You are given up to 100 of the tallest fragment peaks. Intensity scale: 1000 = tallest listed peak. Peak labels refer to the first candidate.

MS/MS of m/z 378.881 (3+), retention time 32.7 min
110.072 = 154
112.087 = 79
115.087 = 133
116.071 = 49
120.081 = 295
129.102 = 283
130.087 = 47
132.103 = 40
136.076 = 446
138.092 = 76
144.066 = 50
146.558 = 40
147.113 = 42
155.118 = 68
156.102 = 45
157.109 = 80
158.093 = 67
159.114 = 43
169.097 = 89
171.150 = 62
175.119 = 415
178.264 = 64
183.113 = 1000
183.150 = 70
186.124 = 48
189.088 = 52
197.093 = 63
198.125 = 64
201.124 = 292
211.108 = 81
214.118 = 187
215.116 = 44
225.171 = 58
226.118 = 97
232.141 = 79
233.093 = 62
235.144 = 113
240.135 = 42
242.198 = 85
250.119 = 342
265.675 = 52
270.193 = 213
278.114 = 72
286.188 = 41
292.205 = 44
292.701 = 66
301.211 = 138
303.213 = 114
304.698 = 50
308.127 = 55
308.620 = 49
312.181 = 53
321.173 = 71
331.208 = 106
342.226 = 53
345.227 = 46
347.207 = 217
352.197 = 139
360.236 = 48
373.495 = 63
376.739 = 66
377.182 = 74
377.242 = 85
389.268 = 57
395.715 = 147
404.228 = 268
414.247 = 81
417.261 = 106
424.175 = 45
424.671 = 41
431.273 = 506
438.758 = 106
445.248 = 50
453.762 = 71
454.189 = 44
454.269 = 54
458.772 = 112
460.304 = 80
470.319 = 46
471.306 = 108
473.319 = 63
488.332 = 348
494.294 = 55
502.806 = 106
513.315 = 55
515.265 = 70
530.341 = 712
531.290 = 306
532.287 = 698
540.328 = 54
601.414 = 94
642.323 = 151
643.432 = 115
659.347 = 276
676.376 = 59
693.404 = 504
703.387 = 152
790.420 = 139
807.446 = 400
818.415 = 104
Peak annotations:
175.119 → y1 +R
303.213 → y2 +K
431.273 → y3 +Q
530.341 → y4 +V
265.675 → y4(2+)
693.404 → y5 +Y
347.207 → y5(2+)
807.446 → y6 +N
404.228 → y6(2+)
453.762 → y7(2+) +V
157.109 → y1-H2O
158.093 → y1-NH3
286.188 → y2-NH3
414.247 → y3-NH3
513.315 → y4-NH3
676.376 → y5-NH3
790.420 → y6-NH3
395.715 → y6-NH3(2+)
445.248 → y7-NH3(2+)
211.108 → b2-H2O
201.124 → a2
377.182 → int VNY
112.087 → immonium R-NH3
136.076 → immonium Y
Possible peptides:
- EVVNYVQKR [0.99]
Elemental formula: C50H83N15O15 | Monoisotopic mass: 1133.6193 Da | Explained intensity: 36% | Cleavages seen: 7 of 8 | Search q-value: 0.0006 | Organism: Homo sapiens | Observed mass: 1133.621 Da

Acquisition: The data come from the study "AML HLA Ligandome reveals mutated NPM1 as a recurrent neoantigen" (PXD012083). Sample source (organism): Homo sapiens. Take into account that no protease digestion was applied to these peptides. The method of fragmentation was HCD.